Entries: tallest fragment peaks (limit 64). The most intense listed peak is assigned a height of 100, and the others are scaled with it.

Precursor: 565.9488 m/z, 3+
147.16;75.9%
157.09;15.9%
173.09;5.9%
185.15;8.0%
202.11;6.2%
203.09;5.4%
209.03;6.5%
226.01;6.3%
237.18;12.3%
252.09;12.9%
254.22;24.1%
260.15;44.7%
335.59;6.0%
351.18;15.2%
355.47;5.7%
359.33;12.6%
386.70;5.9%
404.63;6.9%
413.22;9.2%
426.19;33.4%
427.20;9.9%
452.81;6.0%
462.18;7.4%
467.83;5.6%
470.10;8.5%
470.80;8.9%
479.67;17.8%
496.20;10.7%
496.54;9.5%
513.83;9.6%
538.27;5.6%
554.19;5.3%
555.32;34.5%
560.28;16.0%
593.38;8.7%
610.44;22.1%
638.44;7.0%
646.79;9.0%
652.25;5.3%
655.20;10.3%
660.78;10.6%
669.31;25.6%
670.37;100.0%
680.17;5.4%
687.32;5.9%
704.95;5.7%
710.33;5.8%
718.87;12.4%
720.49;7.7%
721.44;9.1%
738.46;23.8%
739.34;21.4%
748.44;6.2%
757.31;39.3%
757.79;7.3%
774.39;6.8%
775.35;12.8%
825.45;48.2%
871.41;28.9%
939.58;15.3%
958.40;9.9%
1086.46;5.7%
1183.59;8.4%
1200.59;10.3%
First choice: RPTAEDSNSQNHVLK
P(correct): 0.99
Modified residues: none
Formula: C69H114N24O26
Monoisotopic mass: 1694.8336 Da
Precursor error: -5.3 ppm
Intensity explained: 72%
Bonds covered: 12 of 14
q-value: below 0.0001
Organism: Prymnesium parvum
Fragment assignments:
y1	147.16
b2-NH3	237.18
b2	254.22
y2	260.15
y3	359.33
y7++	413.22
b4	426.19
b4 isotope	427.20
b9++ or b13+++	479.67
y9++	513.83
b5-NH3	538.27
b5	555.32
precursor-H2O+++	560.28
y5-NH3	593.38
y5	610.44
b6-H2O	652.25
b12-NH3++ or b12-H2O++	660.78
b12++	669.31
b6	670.37
b13++	718.87
y6-H2O	720.49
y6-NH3	721.44
y6	738.46
b7	757.31
b14++	775.35
y7	825.45
b8	871.41
y8	939.58
b9	958.40
b10	1086.46
b11	1200.59

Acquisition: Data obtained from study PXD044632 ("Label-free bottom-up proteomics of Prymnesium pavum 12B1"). The sample under study is from Prymnesium parvum. Sample conditions: strain: 12B1; material: lyophilized cell pellet; extract: tryptic peptides (urea/SDS lysate). Peptides were produced with trypsin as the protease. Instrument used: Orbitrap Fusion. Fragmentation used: HCD. MS2 resolution: low (0.5 m/z tolerance).